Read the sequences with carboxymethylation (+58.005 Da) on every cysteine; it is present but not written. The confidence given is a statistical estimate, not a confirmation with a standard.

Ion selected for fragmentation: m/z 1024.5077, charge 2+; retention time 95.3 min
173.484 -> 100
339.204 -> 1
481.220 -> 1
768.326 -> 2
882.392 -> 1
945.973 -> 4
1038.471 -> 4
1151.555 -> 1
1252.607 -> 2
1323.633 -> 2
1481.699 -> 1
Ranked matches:
1. DIPLQSAATLGVNPCTAYR [90%]
Calculated monoisotopic mass: 2047.0044 Da; Bond coverage: 7 of 18; Measured neutral mass: 2047.001 Da; Order not shown by the fragments: D1-Q5, S6-A7, G11-V12, P14-R19
Ion assignments: y6 = 768.326, y7 = 882.392, y9 = 1038.471, y10 = 1151.555, y11 = 1252.607, y12 = 1323.633, y14 = 1481.699

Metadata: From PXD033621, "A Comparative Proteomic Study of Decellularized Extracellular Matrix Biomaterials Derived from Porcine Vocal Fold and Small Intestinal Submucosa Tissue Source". Sample source (organism): Sus scrofa. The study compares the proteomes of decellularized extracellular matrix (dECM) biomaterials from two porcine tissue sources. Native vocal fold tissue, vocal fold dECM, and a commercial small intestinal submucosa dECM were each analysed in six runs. Recorded for this sample: material: vocal fold; treatment: native (not decellularized). Proteolysis: trypsin. MS instrument: Orbitrap Fusion.